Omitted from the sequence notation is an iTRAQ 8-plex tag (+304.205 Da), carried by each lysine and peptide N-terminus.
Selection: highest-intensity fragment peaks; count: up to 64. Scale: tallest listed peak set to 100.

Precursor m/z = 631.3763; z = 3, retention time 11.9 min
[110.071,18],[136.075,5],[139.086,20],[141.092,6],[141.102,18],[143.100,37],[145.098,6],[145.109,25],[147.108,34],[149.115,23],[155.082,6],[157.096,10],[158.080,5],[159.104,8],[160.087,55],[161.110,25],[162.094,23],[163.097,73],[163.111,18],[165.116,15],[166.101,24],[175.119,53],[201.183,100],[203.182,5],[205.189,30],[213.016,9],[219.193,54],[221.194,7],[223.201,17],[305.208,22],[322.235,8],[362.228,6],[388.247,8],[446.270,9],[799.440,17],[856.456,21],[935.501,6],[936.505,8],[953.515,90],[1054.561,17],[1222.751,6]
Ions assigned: 175.119 -> y1 +R, 446.270 -> y4 +SAL, 799.440 -> y8, 856.456 -> y9 +G, 953.515 -> y10 +P, 1054.561 -> y11 +T, 935.501 -> y10-18
Match: TKTPGPGAQSALR (confident, 99%)
Mods: only the fixed ones
Formula: C68[13C]14H142N24[15N]2O24
Precursor error: -1.6 ppm
Cleavages seen: 6 of 12
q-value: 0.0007
Order taken from the database: T1-K2, P6-Q9, S10-L12

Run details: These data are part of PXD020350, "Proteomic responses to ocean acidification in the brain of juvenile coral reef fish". Material from Acanthochromis polyacanthus was analysed. Experimental condition: material: whole brain; time: juvenile, 5 weeks old; extract: protein, tryptic peptides, SCX fractionated; mixed channels: control and elevated CO2 (short-term, long-term, inter-generational) for sensitive and tolerant parental phenotypes. Proteolysis was carried out with trypsin. The data come from Q Exactive HF.